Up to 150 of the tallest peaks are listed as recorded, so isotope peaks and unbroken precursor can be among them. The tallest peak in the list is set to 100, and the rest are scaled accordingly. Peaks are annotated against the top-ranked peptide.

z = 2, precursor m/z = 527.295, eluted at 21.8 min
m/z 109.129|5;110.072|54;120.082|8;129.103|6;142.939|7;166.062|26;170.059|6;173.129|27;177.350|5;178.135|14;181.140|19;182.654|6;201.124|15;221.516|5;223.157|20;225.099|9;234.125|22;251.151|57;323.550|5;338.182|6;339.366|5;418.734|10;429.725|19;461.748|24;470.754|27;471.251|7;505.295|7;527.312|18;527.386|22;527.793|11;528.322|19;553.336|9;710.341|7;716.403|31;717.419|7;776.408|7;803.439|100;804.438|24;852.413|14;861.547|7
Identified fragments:
y1 181.140
y5 553.336
y6 716.403
y7 803.439
y8++ 470.754
b2 251.151
b3 338.182
y8-H2O++ 461.748
a2 223.157
internal SI-CO 173.129
internal SI 201.124
internal HS 225.099
imm(H) 110.072
y7 isotope 804.438
Shortlist:
1. LHSYATSIR[+6.0201], probability 99%
Modifications: a heavy SILAC label on R9
Molecular formula: C40[13C]6H74N14O14
Matched intensity: 60%
Species: Homo sapiens
Measured neutral mass: 1052.575 Da

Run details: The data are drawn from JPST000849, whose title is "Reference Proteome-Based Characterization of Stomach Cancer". Sampled organism(s): Homo sapiens. Sample conditions: strain: SNU-16; material: cells; health: stomach cancer; fraction: fraction 6. Proteins were proteolysed with trypsin. Note that the data were acquired on Q Exactive with HCD fragmentation.